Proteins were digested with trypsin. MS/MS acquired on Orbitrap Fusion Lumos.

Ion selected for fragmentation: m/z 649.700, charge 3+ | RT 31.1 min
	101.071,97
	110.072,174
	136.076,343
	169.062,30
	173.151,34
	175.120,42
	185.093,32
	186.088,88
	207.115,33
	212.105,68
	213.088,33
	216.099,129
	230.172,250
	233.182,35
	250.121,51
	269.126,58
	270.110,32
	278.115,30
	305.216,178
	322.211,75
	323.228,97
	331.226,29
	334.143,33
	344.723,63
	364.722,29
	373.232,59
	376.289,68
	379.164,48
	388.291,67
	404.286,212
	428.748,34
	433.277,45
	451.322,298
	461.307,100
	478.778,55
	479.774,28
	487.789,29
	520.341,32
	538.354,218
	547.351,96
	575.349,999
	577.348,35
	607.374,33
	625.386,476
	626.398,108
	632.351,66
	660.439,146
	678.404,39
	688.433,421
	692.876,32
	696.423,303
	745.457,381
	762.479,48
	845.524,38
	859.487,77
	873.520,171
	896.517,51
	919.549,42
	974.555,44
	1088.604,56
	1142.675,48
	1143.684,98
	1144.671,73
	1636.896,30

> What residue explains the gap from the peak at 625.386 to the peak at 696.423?
Delta = 71.037; match: alanine (A) (residue mass 71.037).

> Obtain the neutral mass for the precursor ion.
Neutral mass: 1946.078 Da; formula: (m/z − 1.00728) × 3.

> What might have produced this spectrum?
(tmtpro)-VGNIGQTNYASSK(tmtpro), probability 0.99

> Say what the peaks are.
101.071 immonium Q; 136.076 immonium Y; 186.088 int. GQ; 216.099 int. TN; 250.121 int. NY-CO; 278.115 int. NY; 305.216 tag ion; 376.289 a1; 379.164 int. TNY; 404.286 b1; 451.322 y1; 461.307 b2; 520.341 y2-H2O; 538.354 y2; 547.351 a3; 575.349 b3; 607.374 y3-H2O; 625.386 y3; 660.439 a4; 688.433 b4; 696.423 y4; 745.457 b5; 845.524 a6; 859.487 y5; 873.520 b6; 974.555 b7; 1088.604 b8

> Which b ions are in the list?
b1, b2, b3, b4, b5, b6, b7 and b8.

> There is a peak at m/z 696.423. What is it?
The identity of the m/z 696.423 peak is y4: the last 4 residues (ASSK), charge 1+.

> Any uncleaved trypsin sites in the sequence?
It has none.